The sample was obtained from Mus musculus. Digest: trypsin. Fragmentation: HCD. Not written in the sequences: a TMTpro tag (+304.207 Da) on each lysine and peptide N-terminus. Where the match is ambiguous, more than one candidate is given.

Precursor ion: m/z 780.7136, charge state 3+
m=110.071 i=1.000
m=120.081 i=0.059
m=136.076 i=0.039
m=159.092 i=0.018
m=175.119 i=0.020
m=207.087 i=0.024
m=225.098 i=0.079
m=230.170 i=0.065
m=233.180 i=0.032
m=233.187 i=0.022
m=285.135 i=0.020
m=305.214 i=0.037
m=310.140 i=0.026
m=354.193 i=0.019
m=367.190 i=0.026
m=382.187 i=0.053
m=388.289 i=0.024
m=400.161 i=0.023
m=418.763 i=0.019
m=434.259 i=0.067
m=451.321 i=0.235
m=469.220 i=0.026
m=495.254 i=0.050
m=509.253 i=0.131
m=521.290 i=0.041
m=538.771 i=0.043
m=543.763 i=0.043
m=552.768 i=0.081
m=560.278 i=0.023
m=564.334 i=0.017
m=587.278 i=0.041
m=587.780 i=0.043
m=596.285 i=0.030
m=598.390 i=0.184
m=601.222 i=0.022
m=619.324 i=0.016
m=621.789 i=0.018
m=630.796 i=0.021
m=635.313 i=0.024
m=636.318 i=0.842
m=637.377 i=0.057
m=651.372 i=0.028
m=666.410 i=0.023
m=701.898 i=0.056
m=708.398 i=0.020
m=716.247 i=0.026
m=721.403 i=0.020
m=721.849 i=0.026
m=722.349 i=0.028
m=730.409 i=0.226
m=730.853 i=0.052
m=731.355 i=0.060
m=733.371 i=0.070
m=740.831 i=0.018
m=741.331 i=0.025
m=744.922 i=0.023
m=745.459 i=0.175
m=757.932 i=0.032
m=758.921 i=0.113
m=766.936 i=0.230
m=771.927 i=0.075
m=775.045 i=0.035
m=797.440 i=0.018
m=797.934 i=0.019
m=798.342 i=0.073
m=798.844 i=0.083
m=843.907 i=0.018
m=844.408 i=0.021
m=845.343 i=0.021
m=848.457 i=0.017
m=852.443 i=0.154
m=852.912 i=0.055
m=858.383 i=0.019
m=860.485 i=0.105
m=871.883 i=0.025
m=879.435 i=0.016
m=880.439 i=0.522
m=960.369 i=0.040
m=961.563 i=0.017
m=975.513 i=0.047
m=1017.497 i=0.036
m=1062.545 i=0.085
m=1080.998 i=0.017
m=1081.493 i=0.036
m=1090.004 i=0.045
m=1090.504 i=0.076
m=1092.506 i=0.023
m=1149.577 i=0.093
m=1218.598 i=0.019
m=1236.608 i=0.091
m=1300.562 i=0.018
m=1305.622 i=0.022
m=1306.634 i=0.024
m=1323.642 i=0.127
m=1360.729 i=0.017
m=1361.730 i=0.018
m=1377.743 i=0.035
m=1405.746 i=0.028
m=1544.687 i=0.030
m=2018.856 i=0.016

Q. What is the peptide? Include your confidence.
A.
1) ESDPFHSSSSDDFFK [firm, 99%]

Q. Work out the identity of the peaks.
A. {"H immonium": 110.071, "F immonium": 120.081, "internal HS-18": 207.087, "internal HS": 225.098, "internal FH": 285.135, "cleaved tag": 305.214, "internal PFH": 382.187, "b1": 434.259, "y1": 451.321, "internal PFHS": 469.220, "b6^2+": 509.253, "b2": 521.290, "b7-18^2+": 543.763, "b7^2+": 552.768, "b8-18^2+": 587.278, "b8-18^2+ 13C": 587.780, "b8^2+": 596.285, "y2": 598.390, "b9-18^2+": 630.796, "b3": 636.318, "y10-18^2+": 721.849, "y10-18^2+ 13C": 722.349, "y10^2+": 730.853, "y10^2+ 13C": 731.355, "b4": 733.371, "b11^2+": 740.831, "b11^2+ 13C": 741.331, "y3": 745.459, "p-17^3+": 775.045, "b12^2+": 798.342, "b12^2+ 13C": 798.844, "y12-18^2+": 843.907, "y12-17^2+": 844.408, "a5": 852.443, "y12^2+": 852.912, "y4": 860.485, "b13^2+": 871.883, "b5": 880.439, "y5": 975.513, "b6": 1017.497, "y6": 1062.545, "y7": 1149.577, "y8-18": 1218.598, "y8": 1236.608, "y9-18": 1305.622, "y9-18 13C": 1306.634, "y9": 1323.642}